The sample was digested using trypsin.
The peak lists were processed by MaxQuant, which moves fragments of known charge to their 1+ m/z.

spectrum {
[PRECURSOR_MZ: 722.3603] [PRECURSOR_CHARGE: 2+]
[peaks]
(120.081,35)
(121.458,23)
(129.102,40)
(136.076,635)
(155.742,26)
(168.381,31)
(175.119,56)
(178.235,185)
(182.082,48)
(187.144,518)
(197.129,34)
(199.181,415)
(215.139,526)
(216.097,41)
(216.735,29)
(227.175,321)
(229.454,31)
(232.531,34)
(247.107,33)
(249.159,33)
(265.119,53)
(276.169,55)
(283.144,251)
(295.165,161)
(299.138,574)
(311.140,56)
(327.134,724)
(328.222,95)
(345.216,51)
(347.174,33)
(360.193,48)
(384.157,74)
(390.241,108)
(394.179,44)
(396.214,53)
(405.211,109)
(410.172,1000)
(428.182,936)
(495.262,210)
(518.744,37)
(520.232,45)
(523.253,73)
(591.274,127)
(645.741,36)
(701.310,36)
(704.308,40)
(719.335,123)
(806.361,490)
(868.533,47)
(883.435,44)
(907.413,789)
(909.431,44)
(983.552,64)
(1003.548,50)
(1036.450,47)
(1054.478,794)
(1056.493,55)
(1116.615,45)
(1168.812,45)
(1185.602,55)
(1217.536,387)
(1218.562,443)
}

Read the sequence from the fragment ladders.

The uncharged mass of the precursor at m/z 722.3603 (2+) is 1442.706 Da.

The y series is read from the C-terminus and starts from water plus a proton (19.018):
y1 175.119: +156.101 = R
y2 276.169: +101.050 = T
y3 405.211: +129.042 = E
y4 520.232: +115.021 = D
y5 591.274: +71.042 = A
y6 719.335: +128.061 = Q
y7 806.361: +87.026 = S
y8 907.413: +101.052 = T
y9 1054.478: +147.065 = F
y10 1217.536: +163.058 = Y
From the final y ion to the full peptide (MH+): 226.18 = perhaps L/I + L/I

The b ladder begins at 1.007 (a proton) and is read from the N-terminus:
b2 227.175: +226.168 = perhaps L/I + L/I
b3 390.241: +163.066 = Y

Combined: (226.168 Da)YFTSQADETR. These steps give only the mass of each gap.

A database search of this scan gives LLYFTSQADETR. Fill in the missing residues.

Gap 226.168 -> LL (226.168)
Its calculated mass is 1442.704 Da, and the precursor gives 1442.706.

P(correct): 99%
Labelled peaks: 175.119 (y1) | 276.169 (y2) | 405.211 (y3) | 520.232 (y4) | 591.274 (y5) | 719.335 (y6) | 806.361 (y7) | 907.413 (y8) | 1054.478 (y9) | 1217.536 (y10) | 227.175 (b2) | 390.241 (b3) | 701.310 (y6-H2O) | 1036.450 (y9-H2O) | 518.744 (y9-H2O²⁺) | 199.181 (a2) | 120.081 (imm F) | 136.076 (imm Y)